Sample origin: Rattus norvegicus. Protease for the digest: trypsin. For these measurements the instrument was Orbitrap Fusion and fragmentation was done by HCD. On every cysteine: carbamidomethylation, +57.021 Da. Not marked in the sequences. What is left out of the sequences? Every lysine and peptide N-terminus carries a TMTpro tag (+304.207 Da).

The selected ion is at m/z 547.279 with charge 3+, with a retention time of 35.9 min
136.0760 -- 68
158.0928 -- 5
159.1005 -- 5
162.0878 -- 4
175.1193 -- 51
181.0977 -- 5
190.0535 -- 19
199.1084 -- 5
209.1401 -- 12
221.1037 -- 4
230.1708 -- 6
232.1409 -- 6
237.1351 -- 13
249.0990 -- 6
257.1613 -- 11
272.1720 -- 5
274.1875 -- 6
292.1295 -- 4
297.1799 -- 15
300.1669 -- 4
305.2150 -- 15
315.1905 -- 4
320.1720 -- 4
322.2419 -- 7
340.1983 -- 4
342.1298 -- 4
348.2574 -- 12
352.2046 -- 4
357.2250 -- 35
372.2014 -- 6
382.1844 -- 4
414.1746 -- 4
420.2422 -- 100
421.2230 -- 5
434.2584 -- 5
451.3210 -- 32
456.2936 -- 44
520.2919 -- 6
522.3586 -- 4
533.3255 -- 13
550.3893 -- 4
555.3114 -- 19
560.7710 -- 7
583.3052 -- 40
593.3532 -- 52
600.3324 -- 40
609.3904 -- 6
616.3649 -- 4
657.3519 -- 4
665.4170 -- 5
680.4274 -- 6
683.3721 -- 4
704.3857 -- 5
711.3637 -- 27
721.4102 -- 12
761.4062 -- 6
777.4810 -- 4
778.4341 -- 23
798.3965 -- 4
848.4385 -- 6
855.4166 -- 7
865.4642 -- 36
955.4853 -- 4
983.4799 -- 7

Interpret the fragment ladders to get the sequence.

Neutral mass 1638.815 Da (precursor m/z 547.279, 3+).

y ladder, read from the C-terminal end, beginning with water plus a proton (19.018):
y1 175.1193: +156.1015 = R
y2 274.1875: +99.0682 = V
y3 421.2230: +147.0355 = M(+15.99)
y4 520.2919: +99.0689 = V
y5 657.3519: +137.0600 = H
Step from the final y ion to the whole peptide (MH+): 982.47 = a stretch of undetermined residues

With a proton (1.007) as the starting point, the b ladder from the N-terminus reads:
b1 420.2422: +419.2349 = D with the terminal +304.21
b2 583.3052: +163.0630 = Y
b3 711.3637: +128.0585 = Q
b4 798.3965: +87.0328 = S
b5 855.4166: +57.0201 = G
b6 983.4799: +128.0633 = Q

Sequence matched: DYQSGQHVM[Oxidation]VR (theoretical mass 1638.811 Da).

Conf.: very strong, 99%
Identified fragments:
136.0760,Y immonium
158.0928,y1-NH3
175.1193,y1
209.1401,internal-HV-CO
237.1351,internal-HV
257.1613,y2-NH3
274.1875,y2
292.1295,internal-YQ
305.2150,cleaved tag
357.2250,y3-CH4SO
420.2422,b1
421.2230,y3
456.2936,y4-CH4SO
520.2919,y4
555.3114,a2
560.7710,b7(2+)
583.3052,b2
593.3532,y5-CH4SO
657.3519,y5
683.3721,a3
711.3637,b3
721.4102,y6-CH4SO
778.4341,y7-CH4SO
798.3965,b4
855.4166,b5
865.4642,y8-CH4SO
955.4853,a6
983.4799,b6